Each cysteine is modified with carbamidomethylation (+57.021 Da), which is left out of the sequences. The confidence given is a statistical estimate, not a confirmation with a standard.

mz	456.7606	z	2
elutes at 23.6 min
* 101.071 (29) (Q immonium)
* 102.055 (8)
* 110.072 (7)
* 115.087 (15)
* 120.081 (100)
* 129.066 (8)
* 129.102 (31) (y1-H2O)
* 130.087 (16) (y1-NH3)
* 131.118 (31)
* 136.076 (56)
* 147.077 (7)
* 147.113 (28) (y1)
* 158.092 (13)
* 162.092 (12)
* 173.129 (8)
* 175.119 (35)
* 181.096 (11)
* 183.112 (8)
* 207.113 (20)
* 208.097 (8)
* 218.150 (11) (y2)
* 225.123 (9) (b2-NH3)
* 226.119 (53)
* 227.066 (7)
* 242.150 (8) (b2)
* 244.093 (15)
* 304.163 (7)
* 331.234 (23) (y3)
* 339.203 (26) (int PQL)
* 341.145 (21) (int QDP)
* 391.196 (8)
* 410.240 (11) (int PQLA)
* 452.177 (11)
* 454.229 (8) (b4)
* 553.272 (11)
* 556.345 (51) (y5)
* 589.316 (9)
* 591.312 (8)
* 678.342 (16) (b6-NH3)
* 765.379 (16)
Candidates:
  IQDPQLAK (0.99)
Modifications: none
Elemental formula: C40H69N11O13
Calculated monoisotopic mass: 911.5076 Da
Error: -1.1 ppm
Intensity explained: 37%
Bond coverage: 6 of 7
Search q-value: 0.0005
Observed mass: 911.507 Da
Order taken from the database: I1-Q2

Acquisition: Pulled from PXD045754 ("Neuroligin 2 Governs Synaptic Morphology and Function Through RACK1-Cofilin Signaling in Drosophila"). Taxonomy: Drosophila melanogaster. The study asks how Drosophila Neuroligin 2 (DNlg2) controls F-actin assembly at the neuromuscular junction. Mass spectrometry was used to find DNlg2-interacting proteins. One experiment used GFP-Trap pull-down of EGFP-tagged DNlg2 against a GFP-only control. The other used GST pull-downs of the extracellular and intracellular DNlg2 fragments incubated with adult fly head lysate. Sample details: extract: affinity pull-down. The digestion used trypsin. Which instrument and fragmentation? Q Exactive and HCD.